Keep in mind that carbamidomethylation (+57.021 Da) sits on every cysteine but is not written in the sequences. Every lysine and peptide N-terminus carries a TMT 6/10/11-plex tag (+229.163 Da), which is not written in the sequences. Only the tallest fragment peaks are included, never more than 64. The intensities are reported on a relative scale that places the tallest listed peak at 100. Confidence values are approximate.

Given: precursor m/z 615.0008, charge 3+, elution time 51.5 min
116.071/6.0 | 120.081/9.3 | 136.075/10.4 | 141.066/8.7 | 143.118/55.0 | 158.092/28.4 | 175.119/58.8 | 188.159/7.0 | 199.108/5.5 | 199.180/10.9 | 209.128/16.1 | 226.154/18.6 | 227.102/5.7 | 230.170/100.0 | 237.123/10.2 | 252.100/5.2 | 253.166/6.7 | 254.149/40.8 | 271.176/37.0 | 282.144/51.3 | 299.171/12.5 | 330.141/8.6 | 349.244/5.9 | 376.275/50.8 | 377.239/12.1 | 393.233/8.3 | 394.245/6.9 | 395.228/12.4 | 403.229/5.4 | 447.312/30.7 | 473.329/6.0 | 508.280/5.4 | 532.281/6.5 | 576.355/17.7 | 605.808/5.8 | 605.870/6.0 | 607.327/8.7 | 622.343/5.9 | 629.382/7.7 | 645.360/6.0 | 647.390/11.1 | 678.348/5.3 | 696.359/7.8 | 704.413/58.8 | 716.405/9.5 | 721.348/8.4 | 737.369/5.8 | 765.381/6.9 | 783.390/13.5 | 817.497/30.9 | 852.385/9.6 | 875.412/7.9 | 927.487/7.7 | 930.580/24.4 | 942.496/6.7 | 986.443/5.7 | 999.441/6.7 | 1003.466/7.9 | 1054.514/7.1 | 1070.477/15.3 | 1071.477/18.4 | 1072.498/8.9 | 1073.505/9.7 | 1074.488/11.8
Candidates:
1. TLQGASNPEALTQAGR: 0.90
PTMs: only the fixed ones | Explained intensity: 22% | Stretches of unproven order: T1-G4, A5-N7, P8-E9, T12-G15
Fragment ions: 175.119 = y1; 532.281 = y5; 645.360 = y6; 716.405 = y7; 942.496 = y9; 629.382 = b4; 158.092 = y1-NH3; 230.170 = intact tag

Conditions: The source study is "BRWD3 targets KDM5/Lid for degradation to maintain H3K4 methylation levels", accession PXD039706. Source organism: Drosophila melanogaster. Conditions of this sample: material: embryos; time: 18-24 h after egg laying; extract: anti-HA immunoprecipitation; mixed conditions: BRWD3-HA IP and Oregon-R control IP, 3 replicates each. Digestion of the proteins employed trypsin. Acquired on Orbitrap Fusion with HCD.